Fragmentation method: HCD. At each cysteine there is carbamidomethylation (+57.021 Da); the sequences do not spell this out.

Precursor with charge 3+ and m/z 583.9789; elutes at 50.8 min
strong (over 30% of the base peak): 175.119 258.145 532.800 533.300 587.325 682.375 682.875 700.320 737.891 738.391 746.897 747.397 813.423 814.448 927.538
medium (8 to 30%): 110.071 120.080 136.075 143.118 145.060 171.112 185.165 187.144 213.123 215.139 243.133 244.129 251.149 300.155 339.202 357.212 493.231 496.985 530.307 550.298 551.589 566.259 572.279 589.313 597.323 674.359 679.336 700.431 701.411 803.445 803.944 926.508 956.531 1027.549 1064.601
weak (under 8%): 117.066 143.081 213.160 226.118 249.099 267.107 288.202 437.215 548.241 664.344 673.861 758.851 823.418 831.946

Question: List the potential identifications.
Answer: SGLEGLEHLNLGGNAIR [99%]

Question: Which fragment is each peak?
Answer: 110.07 = imm(H) | 117.07 = a2 | 143.12 = int GL-28 | 145.06 = b2 | 171.11 = int GL | 175.12 = y1 | 215.14 = int LE-28 | 243.13 = int LE | 249.10 = int EH-18 | 251.15 = int HL | 258.15 = b3 | 267.11 = int EH | 288.20 = y2 | 300.16 = int GLE | 437.22 = int GLEH | 530.31 = y5 | 532.80 = y10(2+) | 533.30 = y10(2+) 13C | 587.33 = y6 | 597.32 = y11(2+) | 673.86 = y13-17(2+) | 682.38 = y13(2+) | 682.88 = y13(2+) 13C | 737.89 = y14-18(2+) | 738.39 = y14-17(2+) | 746.90 = y14(2+) | 747.40 = y14(2+) 13C | 803.45 = y15(2+) | 803.94 = y15(2+) 13C | 814.45 = y8 | 831.95 = y16(2+) | 927.54 = y9 | 1064.60 = y10

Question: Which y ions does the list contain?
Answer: y1, y2, y5, y6, y8, y9, y10, y11, y13, y14, y15 and y16.

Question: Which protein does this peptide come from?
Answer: Leucine-rich repeats and immunoglobulin-like domains protein 1 (LRIG1, Q96JA1), residues 403 to 419.

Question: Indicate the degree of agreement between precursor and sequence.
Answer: Against the calculated m/z of 583.9796, the error is -1.2 ppm.